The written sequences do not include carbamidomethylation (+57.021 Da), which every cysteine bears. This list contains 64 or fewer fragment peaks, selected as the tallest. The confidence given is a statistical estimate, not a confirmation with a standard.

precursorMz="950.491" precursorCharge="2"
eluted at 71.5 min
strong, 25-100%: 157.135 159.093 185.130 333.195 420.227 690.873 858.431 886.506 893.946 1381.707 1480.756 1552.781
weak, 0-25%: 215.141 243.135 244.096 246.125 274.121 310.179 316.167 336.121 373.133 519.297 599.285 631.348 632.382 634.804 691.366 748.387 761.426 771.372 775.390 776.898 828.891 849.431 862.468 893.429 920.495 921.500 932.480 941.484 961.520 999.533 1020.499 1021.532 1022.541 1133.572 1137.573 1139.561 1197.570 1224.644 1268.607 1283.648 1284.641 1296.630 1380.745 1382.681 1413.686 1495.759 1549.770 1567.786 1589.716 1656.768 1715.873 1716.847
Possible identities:
#1 IAYGDGVD[-18.0106]KHTELVSWK (fairly confident, 90%)
Elemental formula: C87H130N22O26; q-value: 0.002; Order taken from the database: G6-V7, D8-K9, W16-K17
Assignments:
ion	m/z
a2	157.135
imm(W)	159.093
b2	185.130
int(EL-CO)	215.141
int(EL)	243.135
int(SW-CO)	246.125
int(SW)	274.121
y2-NH3	316.167
y2	333.195
int(YGD)	336.121
y3	420.227
y4	519.297
y5	632.382
b12²⁺	634.804
y12²⁺	690.873
y13²⁺	748.387
y6	761.426
b15-H2O²⁺	775.390
y14²⁺	776.898
y15-H2O²⁺	849.431
y15²⁺	858.431
y7	862.468
y16²⁺	893.946
parent-H2O²⁺	941.484
y8	999.533
b10-H2O	1020.499
b11	1139.561
y10	1224.644
b12	1268.607
y12	1380.745
b14	1480.756
y13	1495.759
b15-H2O	1549.770
y14	1552.781
b15	1567.786

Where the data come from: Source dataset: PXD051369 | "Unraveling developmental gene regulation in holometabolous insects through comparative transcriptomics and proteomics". Sample source (organism): Bombyx mori. Experimental condition: material: whole animal; time: egg, freshly laid (white); stage: egg. Digestion enzyme: trypsin. Acquisition: HCD on Orbitrap Exploris 480.